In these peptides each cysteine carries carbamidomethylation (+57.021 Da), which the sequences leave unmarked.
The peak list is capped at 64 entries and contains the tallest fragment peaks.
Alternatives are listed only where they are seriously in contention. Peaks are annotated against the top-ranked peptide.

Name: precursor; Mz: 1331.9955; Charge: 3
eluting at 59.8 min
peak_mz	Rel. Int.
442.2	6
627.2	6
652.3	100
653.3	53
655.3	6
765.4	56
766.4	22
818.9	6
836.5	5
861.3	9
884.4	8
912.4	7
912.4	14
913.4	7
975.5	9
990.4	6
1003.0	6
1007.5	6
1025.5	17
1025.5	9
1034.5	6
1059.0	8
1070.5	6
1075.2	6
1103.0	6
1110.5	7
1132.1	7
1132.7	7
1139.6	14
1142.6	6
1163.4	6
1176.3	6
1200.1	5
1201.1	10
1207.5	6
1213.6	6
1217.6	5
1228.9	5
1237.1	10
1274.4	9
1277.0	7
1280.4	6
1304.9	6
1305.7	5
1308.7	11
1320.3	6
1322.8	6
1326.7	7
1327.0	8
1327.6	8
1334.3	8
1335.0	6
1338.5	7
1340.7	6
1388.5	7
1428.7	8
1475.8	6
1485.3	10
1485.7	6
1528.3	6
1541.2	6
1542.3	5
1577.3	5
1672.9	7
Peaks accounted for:
652.3 y(5)
765.4 y(6)
912.4 y(7)
1025.5 y(8)
1308.7 y(11)
1059.0 y(19)^2
627.2 b(13)^2
818.9 b(18)^2
1200.1 b(26)^2
1428.7 b(31)^2
1485.3 b(32)^2
1007.5 y(8)-H2O
975.5 b(22)^2 or a(11)
653.3 y(5) isotope
766.4 y(6) isotope
913.4 y(7) isotope
Suggested sequence: EMQSEAGAAGALHGALAAGAIATTFTASQ(+0.98)GLLLM(+15.99)IPNMYK (50%); alternatively EMQSEAGAAGALHGALAAGAIATTFTASQGLLLM(+15.99)IPNMYK selected as M+1 (20%); alternatively EMQ(+0.98)SEAGAAGALHGALAAGAIATTFTASQGLLLM(+15.99)IPNMYK (5%)
Measured neutral mass: 3992.965 Da

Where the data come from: organism=Euglena gracilis. Cleavage enzyme: trypsin. Expect fragment mass errors of up to 0.5 m/z.